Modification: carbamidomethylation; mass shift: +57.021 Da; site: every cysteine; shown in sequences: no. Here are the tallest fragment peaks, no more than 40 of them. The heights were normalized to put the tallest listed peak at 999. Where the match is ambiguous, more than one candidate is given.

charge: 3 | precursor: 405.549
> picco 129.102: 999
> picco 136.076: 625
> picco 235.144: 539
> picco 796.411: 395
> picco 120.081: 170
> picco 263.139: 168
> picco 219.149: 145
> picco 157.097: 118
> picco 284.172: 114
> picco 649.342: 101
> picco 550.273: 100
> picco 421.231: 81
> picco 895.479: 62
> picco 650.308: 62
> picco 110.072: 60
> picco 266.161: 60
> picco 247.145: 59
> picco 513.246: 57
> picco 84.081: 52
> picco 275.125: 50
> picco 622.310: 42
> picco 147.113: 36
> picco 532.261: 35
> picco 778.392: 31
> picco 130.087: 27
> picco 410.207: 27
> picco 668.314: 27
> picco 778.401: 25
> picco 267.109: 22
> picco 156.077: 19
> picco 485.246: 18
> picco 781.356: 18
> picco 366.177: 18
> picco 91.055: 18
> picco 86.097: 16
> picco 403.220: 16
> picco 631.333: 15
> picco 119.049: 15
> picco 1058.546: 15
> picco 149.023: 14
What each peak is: y1 +K 147.113 | y2 +H 284.172 | y3 +H 421.231 | y4 +E 550.273 | y5 +V 649.342 | y6 +F 796.411 | y7 +V 895.479 | y8 +Y 1058.546 | b2 +GV 157.097 | y1-NH3 130.087 | y2-H2O 266.161 | y3-H2O 403.220 | y4-H2O 532.261 | y5-H2O 631.333 | y6-H2O 778.401 | a2 129.102 | int VF-CO 219.149 | int VY-CO 235.144 | int VF 247.145 | int VY 263.139 | int EH 267.109 | int HH 275.125 | int VEH 366.177 | int YVF 410.207 | int FVEH 513.246 | Imm-K-NH3 84.081 | Imm-H 110.072 | Imm-F 120.081 | Imm-Y 136.076
Suggested sequence: GVYVFVEHHK, 99%
PTMs: none
Chemical formula: C58H83N15O14
Calculated monoisotopic mass: 1213.6244 Da
Intensity explained: 94%
Backbone bonds with an ion: 8 of 9
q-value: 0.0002
Protein match: Gfo/Idh/MocA-like oxidoreductase N-terminal domain-containing protein (BJF96_g6071, A0A2J8C1F0)
Precursor neutral mass: 1213.625 Da
Order not shown by the fragments: G1-V2

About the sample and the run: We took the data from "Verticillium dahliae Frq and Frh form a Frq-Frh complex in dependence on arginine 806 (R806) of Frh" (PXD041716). The sample was obtained from Verticillium dahliae JR2. Proteolysis: trypsin. For these measurements the instrument was Q Exactive HF. Multiply charged fragments may be listed at their singly charged m/z, since the data were charge-deconvoluted.